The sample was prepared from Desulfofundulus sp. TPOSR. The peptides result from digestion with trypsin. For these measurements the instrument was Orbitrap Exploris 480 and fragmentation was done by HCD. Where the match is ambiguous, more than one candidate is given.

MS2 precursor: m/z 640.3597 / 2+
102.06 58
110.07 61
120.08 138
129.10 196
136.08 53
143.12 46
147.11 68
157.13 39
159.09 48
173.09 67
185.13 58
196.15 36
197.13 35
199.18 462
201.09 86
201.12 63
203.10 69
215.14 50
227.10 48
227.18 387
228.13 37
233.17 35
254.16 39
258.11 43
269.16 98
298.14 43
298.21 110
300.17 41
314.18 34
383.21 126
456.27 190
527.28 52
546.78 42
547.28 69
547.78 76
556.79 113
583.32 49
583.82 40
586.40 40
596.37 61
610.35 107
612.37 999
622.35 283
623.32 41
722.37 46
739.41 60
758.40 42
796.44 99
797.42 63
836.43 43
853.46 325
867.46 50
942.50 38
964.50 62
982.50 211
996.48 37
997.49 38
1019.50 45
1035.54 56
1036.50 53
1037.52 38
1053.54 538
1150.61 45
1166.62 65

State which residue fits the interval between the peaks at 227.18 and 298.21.
The spacing comes out at 71.03. That corresponds to alanine (A), residue mass 71.04.

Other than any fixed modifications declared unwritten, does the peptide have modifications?
Negative.

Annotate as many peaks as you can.
y2 269.16
y3 383.21
y5 583.32
y7 739.41
y8 796.44
y9 853.46
y10 982.50
y11 1053.54
y12 1166.62
y12 2+ 583.82
b2 227.18
b3 298.21
y6-NH3 623.32
y9-NH3 836.43
y10-H2O 964.50
y11-H2O 1035.54
a2 199.18
internal LA-CO 157.13
internal AE-CO 173.09
internal LA 185.13
internal AE 201.09
internal SI 201.12
internal IN 228.13
internal AEG 258.11
internal LAE 314.18
immonium E 102.06
immonium H 110.07

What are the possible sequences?
ILAEGGVGSINHL (99%)

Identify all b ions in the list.
b2 and b3.

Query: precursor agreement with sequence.
From the calculated m/z, 640.3539, an error of +9.1 ppm follows.

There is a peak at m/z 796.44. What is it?
Peak m/z 796.44 -> y8: the last 8 residues (GVGSINHL), charge 1+.